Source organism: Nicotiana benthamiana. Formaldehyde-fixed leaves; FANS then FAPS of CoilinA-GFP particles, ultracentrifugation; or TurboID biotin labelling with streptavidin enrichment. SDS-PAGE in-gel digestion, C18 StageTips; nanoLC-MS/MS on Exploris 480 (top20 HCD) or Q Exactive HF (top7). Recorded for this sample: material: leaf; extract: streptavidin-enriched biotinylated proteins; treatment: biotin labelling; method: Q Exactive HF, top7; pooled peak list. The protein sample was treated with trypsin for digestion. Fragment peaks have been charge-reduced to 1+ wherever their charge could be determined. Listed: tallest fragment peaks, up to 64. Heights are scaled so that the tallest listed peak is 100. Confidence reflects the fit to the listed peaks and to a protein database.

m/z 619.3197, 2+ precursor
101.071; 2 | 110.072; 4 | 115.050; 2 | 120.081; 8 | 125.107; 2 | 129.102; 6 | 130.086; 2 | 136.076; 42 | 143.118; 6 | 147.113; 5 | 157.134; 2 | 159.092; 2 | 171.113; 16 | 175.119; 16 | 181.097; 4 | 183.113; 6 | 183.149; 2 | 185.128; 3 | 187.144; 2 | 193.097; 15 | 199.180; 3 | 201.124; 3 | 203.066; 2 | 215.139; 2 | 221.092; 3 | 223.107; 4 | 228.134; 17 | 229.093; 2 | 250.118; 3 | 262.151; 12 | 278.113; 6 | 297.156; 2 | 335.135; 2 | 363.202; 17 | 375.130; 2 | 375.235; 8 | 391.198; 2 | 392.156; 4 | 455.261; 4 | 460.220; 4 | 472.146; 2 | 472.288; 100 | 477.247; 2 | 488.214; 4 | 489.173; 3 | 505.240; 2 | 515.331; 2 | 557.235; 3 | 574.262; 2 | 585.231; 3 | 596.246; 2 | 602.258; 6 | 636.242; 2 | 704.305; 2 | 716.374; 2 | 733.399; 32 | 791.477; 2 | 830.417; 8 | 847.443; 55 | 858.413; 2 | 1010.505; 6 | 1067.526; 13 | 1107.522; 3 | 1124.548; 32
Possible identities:
1) LGGYNNFPLSR [confident, 99%]
Modified residues: none
Theoretical neutral mass: 1236.6251 Da
Share of listed intensity explained: 86%
Cleavages seen: 9 of 10
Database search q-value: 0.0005
Neutral mass: 1236.625 Da
Order not shown by the fragments: N6-F7
Peaks accounted for: {"int(GG)": 115.050, "Imm-F": 120.081, "Imm-Y": 136.076, "a2": 143.118, "b2": 171.113, "y1": 175.119, "int(LS-H2O)": 183.113, "int(GY-CO)": 193.097, "int(LS)": 201.124, "int(GY)": 221.092, "b3": 228.134, "int(NN)": 229.093, "int(YN-CO)": 250.118, "y2": 262.151, "int(YN)": 278.113, "int(GYN)": 335.135, "a4": 363.202, "y3": 375.235, "b4": 391.198, "int(YNN)": 392.156, "y4-NH3": 455.261, "y4": 472.288, "a5": 477.247, "b5-NH3": 488.214, "b5": 505.240, "b6-NH3": 602.258, "y6-NH3": 716.374, "y6": 733.399, "y7-NH3": 830.417, "y7": 847.443, "y8": 1010.505, "y9": 1067.526, "y10-NH3": 1107.522, "y10": 1124.548}